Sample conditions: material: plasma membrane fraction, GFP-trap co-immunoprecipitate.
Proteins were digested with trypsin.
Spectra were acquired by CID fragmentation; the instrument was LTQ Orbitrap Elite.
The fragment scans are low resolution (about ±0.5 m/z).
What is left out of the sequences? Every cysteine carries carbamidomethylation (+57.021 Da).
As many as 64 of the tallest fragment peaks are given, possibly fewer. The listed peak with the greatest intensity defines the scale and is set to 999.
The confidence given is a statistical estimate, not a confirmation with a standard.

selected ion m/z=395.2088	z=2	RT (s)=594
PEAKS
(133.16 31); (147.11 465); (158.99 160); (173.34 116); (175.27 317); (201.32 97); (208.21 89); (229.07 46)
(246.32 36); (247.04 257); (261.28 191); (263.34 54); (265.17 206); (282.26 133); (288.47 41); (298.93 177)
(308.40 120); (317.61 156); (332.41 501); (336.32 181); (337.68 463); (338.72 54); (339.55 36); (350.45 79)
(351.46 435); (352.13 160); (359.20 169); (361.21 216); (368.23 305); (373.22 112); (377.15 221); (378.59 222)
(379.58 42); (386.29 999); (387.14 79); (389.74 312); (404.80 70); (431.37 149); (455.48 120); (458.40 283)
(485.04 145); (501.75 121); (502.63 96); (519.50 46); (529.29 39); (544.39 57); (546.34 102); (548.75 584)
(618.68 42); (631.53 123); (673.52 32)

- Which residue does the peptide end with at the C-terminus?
  Lysine (K)

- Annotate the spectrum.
  147.11 y1; 158.99 b2; 261.28 y2; 332.41 y3; 359.20 b4; 386.29 precursor-H2O^2+; 431.37 y4; 458.40 b5; 529.29 b6; 631.53 y6

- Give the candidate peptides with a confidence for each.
  GTEAVANK (95%)

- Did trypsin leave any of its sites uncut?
  It has none.

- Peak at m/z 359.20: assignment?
  The peak at m/z 359.20 is the ion b4, which here means the first 4 residues (GTEA), charge 1+.

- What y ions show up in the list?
  y1, y2, y3, y4 and y6.

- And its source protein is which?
  Phosphoglycerate kinase 2, chloroplastic (At1g56190, P50318), residues 407 to 414; it is shared, with other genes numbering 1.